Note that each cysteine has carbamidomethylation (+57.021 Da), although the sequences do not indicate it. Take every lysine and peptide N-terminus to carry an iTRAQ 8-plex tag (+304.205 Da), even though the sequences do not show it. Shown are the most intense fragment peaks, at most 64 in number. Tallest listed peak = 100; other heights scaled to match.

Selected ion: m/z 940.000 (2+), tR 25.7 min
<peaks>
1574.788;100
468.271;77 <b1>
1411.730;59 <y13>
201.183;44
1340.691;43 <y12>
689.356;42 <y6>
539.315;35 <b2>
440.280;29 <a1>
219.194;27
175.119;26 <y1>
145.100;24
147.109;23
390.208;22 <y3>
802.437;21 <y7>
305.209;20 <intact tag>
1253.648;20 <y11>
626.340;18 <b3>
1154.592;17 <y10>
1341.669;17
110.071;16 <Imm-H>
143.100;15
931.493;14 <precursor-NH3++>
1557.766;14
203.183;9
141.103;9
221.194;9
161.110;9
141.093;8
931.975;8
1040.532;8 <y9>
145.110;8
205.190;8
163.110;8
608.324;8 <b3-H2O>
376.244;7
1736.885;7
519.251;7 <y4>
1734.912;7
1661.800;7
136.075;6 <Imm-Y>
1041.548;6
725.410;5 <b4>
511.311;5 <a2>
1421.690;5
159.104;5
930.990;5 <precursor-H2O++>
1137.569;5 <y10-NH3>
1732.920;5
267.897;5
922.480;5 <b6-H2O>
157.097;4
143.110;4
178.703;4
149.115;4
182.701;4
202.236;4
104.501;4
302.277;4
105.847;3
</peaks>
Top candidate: YASVNTHLGIEQSR
Probability correct: 99%
Molecular formula: C74[13C]7H131N24[15N]O26
Calculated monoisotopic mass: 1877.9902 Da
Backbone bonds with an ion: 10 of 13
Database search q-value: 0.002

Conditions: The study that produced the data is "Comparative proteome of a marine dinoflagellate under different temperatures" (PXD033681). Sample from Prorocentrum donghaiense. Recorded for this sample: material: cells; medium: K medium in filtered seawater (30 psu); itraq mix: 19, 22, 25 and 28 °C, two biological replicates each. Digest: trypsin. Instrument: Q Exactive; fragmentation: HCD.